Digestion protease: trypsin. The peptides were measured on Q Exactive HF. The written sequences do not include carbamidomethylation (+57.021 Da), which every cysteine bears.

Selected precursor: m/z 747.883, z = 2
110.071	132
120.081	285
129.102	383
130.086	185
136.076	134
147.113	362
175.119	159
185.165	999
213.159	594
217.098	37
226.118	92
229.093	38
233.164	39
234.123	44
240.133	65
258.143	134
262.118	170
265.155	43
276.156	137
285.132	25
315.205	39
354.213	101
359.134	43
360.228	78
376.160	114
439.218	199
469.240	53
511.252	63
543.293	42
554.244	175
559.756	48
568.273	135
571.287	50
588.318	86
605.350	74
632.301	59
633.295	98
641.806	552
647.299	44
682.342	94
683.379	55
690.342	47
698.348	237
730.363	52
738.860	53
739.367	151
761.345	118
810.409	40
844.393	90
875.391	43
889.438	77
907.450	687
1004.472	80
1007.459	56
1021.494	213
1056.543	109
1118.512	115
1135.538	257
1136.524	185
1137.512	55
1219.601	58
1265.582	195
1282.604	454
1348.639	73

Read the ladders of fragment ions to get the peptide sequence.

Neutral mass 1493.751 Da (precursor m/z 747.883, 2+).

Reading from the C-terminal end, the y series starts at water plus a proton (19.018):
y1 147.113: +128.095 = K
y2 276.156: +129.043 = E
y3 439.218: +163.062 = Y
y4 554.244: +115.026 = D
y5 682.342: +128.098 = K
y7 907.450: +225.108 = possibly P + Q (order not shown)
y8 1021.494: +114.044 = N
y9 1135.538: +114.044 = N
y10 1282.604: +147.066 = F
Spacing between the final y ion and MH+: 212.15 = possibly L/I + V (order not shown)

b ions read from the N-terminal end; the starting point is a proton (1.007):
b2 213.159: +212.152 = possibly L/I + V (order not shown)
b3 360.228: +147.069 = F
b5 588.318: +228.090 = possibly M + P, or N + N (order not shown)
b? 1056.543: +468.225 = a gap, left open
b? 1219.601: +163.058 = Y
From: last b ion; to: whole peptide (MH+ - H2O); difference: 257.15 = possibly E + K, or R + T (order not shown)

Together the steps give [212.152 Da]FNN[225.108 Da]KDYEK, with each open stretch written as its mass.

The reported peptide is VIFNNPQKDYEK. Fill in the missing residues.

VI weighs 212.152, for the gap of 212.152.
PQ weighs 225.111, for the gap of 225.108.
Total: 1493.751 Da calculated, 1493.751 Da from the precursor.

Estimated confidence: confident, 99%
Assignments: immonium F = 120.081, y1-H2O = 129.102, y1-NH3 = 130.086, immonium Y = 136.076, y1 = 147.113, a2 = 185.165, b2 = 213.159, internal PQ = 226.118, internal NN = 229.093, internal FN-CO = 234.123, y2-H2O = 258.143, internal FN = 262.118, y2 = 276.156, internal PQK = 354.213, b3 = 360.228, internal FNN = 376.160, y3 = 439.218, internal PQKD = 469.240, y8++ = 511.252, y4 = 554.244, y9-NH3++ = 559.756, y9++ = 568.273, b5-NH3 = 571.287, b5 = 588.318, internal PQKDY = 632.301, y10-NH3++ = 633.295, y10++ = 641.806, y5 = 682.342, y11++ = 698.348, precursor-NH3++ = 739.367, internal PQKDYE = 761.345, y7-H2O = 889.438, y7 = 907.450, y8-NH3 = 1004.472, y8 = 1021.494, b9 = 1056.543, y9-NH3 = 1118.512, y9 = 1135.538, b10 = 1219.601, y10-NH3 = 1265.582, y10 = 1282.604